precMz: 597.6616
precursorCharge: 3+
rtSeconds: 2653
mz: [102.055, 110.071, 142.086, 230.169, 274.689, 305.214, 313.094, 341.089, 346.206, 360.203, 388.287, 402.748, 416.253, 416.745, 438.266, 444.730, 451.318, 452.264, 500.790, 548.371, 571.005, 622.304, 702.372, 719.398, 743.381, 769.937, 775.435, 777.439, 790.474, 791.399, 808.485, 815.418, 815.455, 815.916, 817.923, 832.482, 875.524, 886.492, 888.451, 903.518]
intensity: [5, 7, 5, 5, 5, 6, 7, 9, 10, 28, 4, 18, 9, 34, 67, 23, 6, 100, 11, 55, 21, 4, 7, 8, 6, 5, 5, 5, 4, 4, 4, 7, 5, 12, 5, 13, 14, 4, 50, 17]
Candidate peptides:
1) (+304.21)-REELAPY(+79.97)PK(+304.21), probability 99%
Modifications: a TMTpro tag on the N-terminus, phosphorylation on Y7 and a TMTpro tag on K9; Calculated monoisotopic mass: 1789.9625 Da; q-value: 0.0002; Protein: Polyglutamine-binding protein 1 (PQBP1, O60828); Protein positions: 181-189; Stretches of unproven order: R1-E3
Interpreted peaks: 102.055 (imm(E)); 274.689 (y2++); 305.214 (cleaved tag); 313.094 (internal-PY(+79.97)-CO); 341.089 (internal-PY(+79.97)); 360.203 (b3++); 416.745 (b4++); 444.730 (y4++); 451.318 (y1); 452.264 (b5++); 500.790 (b6++); 548.371 (y2); 622.304 (b7++); 702.372 (b3-NH3); 719.398 (b3); 791.399 (y3); 815.455 (b4-NH3); 832.482 (b4); 875.524 (a5); 886.492 (b5-NH3); 888.451 (y4); 903.518 (b5)

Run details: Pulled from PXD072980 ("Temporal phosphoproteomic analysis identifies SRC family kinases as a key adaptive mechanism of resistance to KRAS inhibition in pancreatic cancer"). Material from Homo sapiens was analysed. Experimental condition: material: pancreatic cancer cells. The enzyme used for digestion was trypsin. Run on Orbitrap Exploris 480, fragmented with HCD.